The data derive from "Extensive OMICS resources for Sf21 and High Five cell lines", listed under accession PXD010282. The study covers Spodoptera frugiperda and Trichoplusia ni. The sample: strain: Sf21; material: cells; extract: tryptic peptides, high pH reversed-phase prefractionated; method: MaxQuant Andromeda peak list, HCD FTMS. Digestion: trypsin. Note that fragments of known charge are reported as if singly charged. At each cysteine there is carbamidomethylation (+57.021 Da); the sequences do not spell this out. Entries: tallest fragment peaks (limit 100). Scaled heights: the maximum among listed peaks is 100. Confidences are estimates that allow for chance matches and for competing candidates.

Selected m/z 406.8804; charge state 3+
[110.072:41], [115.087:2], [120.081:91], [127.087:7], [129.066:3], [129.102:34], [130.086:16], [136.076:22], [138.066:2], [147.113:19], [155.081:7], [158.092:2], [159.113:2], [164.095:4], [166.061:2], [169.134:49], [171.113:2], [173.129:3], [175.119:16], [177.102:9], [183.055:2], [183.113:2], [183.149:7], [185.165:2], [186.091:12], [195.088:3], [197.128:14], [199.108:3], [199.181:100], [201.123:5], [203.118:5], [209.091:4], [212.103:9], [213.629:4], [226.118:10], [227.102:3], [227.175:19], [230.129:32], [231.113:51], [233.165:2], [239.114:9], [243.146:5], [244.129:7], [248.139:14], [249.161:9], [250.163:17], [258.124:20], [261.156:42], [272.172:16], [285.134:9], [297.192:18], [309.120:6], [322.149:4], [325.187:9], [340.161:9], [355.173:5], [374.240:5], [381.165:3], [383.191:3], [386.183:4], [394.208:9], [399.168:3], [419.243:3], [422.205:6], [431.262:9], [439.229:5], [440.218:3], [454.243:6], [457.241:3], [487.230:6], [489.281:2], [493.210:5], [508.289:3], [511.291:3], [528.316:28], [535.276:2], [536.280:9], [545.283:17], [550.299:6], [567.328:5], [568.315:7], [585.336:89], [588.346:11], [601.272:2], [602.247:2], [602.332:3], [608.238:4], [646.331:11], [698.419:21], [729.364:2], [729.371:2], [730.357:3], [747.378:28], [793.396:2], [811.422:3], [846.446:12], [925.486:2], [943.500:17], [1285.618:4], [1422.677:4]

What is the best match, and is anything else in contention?
QFPVTTHFNK (99%)

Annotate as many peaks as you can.
147.113 y1+, 261.156 y2+, 545.283 y4+, 646.331 y5+, 747.378 y6+, 846.446 y7+, 943.500 y8+, 129.102 y1-H2O+, 130.086 y1-NH3+, 243.146 y2-H2O+, 244.129 y2-NH3+, 729.371 y6-H2O+, 730.357 y6-NH3+, 925.486 y8-H2O+, 258.124 b2-H2O+, 355.173 b3-H2O+, 454.243 b4-H2O+, 793.396 b7-H2O+, 248.139 a2+, 322.149 int(TTH-H2O), 340.161 int(TTH), 386.183 int(THF), 439.229 int(VTTH), 487.230 int(TTHF), 536.280 int(PVTTH), 110.072 immonium H, 120.081 immonium F

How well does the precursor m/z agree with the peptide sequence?
The error is +0.1 ppm relative to the theoretical m/z of 406.8804.